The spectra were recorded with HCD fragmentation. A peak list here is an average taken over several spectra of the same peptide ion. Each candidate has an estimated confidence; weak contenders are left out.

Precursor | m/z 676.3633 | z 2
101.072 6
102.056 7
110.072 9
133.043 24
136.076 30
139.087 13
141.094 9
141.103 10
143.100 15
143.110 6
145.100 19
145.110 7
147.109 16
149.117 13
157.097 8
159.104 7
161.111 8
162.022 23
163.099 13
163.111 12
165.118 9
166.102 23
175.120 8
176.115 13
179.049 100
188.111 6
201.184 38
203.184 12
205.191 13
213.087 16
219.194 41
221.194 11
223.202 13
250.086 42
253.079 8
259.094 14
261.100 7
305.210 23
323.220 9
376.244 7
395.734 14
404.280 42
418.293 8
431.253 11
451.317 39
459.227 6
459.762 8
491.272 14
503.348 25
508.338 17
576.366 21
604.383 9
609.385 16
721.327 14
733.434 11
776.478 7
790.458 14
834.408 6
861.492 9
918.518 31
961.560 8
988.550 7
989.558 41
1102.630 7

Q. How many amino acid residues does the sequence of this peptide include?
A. It has 11 residues.

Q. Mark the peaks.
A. 179.049 y_1 | 250.086 y_2 | 404.280 b_1 | 989.558 b_8 | 918.518 b_7 | 503.348 b_2 | 133.043 immonium C(cam) | 305.210 intact tag | 790.458 b_5 | 733.434 b_4 | 861.492 b_6 | 604.383 b_3 | 961.560 a_8 | 1102.630 b_9 | 102.056 immonium E

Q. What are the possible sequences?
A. [iTRAQ8plex]-VVTEGAGALAC[Carbamidomethyl]
Match probability: 0.99
Also possible: none found

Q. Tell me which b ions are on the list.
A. b1, b2, b3, b4, b5, b6, b7, b8 and b9.

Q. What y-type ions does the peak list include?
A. y1 and y2.